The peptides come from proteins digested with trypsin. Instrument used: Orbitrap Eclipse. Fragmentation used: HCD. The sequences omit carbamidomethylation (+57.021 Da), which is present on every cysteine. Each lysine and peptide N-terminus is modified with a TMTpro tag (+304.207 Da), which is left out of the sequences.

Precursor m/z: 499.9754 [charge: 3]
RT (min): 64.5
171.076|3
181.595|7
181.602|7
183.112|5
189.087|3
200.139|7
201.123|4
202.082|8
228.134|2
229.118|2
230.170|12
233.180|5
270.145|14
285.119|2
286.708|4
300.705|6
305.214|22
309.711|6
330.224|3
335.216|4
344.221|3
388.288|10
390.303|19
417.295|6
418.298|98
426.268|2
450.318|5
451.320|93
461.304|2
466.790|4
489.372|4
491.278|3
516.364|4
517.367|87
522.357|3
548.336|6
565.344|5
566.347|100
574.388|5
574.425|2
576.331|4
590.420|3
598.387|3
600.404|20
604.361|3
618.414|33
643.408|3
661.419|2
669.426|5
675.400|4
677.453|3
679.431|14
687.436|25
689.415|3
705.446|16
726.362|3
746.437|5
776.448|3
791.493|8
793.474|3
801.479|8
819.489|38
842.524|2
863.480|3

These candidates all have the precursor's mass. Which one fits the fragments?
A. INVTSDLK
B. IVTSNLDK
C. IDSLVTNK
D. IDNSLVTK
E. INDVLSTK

Candidate B. Series b and y, matched ions: 4 for A, 10 for B, 3 for C, 3 for D and 4 for E.

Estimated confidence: 99%
Ion assignments: [(451.32, "y1"), (566.35, "y2"), (679.43, "y3"), (793.47, "y4"), (491.28, "y6²⁺"), (418.30, "b1"), (517.37, "b2"), (618.41, "b3"), (705.45, "b4"), (819.49, "b5"), (548.34, "y2-H2O"), (661.42, "y3-H2O"), (776.45, "y4-NH3"), (863.48, "y5-NH3"), (600.40, "b3-H2O"), (687.44, "b4-H2O"), (801.48, "b5-H2O"), (390.30, "a1"), (489.37, "a2"), (590.42, "a3"), (677.45, "a4"), (791.49, "a5"), (171.08, "int TS-H2O"), (183.11, "int VT-H2O"), (189.09, "int TS"), (200.14, "int NL-CO"), (201.12, "int VT"), (202.08, "int SN"), (228.13, "int NL"), (229.12, "int LD"), (305.21, "cleaved tag")]